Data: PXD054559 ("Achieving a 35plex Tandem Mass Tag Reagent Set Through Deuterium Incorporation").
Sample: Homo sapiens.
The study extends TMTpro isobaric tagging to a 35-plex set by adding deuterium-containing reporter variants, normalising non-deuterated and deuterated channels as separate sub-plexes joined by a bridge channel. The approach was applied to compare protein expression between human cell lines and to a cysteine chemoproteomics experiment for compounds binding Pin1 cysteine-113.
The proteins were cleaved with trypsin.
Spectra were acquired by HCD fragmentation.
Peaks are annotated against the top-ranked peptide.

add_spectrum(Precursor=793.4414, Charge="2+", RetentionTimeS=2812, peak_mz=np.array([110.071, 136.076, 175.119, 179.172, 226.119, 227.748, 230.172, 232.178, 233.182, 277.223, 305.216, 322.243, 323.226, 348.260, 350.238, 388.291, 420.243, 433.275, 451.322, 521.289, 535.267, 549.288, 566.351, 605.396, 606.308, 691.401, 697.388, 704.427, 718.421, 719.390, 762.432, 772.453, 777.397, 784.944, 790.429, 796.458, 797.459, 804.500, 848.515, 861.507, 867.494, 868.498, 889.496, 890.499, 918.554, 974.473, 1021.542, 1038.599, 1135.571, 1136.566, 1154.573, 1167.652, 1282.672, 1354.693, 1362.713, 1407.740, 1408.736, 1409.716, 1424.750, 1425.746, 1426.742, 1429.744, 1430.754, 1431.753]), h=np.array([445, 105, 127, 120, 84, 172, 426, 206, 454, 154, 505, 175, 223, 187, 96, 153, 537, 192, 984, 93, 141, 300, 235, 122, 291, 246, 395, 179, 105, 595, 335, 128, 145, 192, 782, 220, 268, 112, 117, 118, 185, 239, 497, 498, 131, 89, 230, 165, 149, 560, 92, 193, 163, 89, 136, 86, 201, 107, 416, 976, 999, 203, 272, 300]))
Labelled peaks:
y1: 451.322
b5: 790.429
b4: 719.390
b1: 420.243
cleaved tag: 305.216
b6 isotope: 890.499
b6: 889.496
y3: 697.388
a5: 762.432
b2: 549.288
b3: 606.308
a4: 691.401
y2: 566.351
y4: 796.458
y5: 867.494
b8: 1135.571
a6: 861.507
a2: 521.289
Peptide call: (tmtpro)-DEGLAVMDK(tmtpro)
Confidence: 0.99
Mods: a TMTpro tag on the N-terminus and a TMTpro tag on K9 | Elemental formula: C56[13C]14H118N12[15N]4O22S | Calculated mass: 1584.8678 Da | Error: +0.3 ppm | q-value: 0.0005 | Protein match: Aspartyl/asparaginyl beta-hydroxylase (ASPH, Q12797) | Residues: 599-607 | Neutral mass: 1584.868 Da | Residues whose order the peaks leave open: none